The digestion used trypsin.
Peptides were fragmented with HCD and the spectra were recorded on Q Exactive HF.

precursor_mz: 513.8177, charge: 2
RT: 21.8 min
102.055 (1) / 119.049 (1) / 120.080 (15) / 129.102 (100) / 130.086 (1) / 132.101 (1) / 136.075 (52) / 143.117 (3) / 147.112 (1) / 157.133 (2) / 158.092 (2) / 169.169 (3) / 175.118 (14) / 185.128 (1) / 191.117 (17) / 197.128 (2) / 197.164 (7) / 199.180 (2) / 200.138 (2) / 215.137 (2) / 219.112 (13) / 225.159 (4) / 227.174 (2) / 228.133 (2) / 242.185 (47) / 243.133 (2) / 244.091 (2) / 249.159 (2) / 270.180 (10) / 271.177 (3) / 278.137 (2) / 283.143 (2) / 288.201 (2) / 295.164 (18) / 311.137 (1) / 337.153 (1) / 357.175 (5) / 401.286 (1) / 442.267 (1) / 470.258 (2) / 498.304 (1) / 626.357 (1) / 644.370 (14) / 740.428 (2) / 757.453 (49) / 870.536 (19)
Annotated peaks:
175.118: y1
288.201: y2
401.286: y3
644.370: y5
757.453: y6
870.536: y7
270.180: b2
158.092: y1-NH3
271.177: y2-NH3
498.304: y4-NH3
740.428: y6-NH3
129.102: a1
242.185: a2
199.180: int. LL-CO
200.138: int. NL-CO
215.137: int. LE-CO
227.174: int. LL
228.133: int. NL
243.133: int. LE
244.091: int. EN
357.175: int. LEN
470.258: int. LLEN
102.055: immonium E
Best hit: (cam)-VLLENLLR
P(correct): 90%
Mass error: -2.4 ppm; Matched intensity: 65%; Bond coverage: 6 of 7; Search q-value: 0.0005; Order taken from the database: E4-N5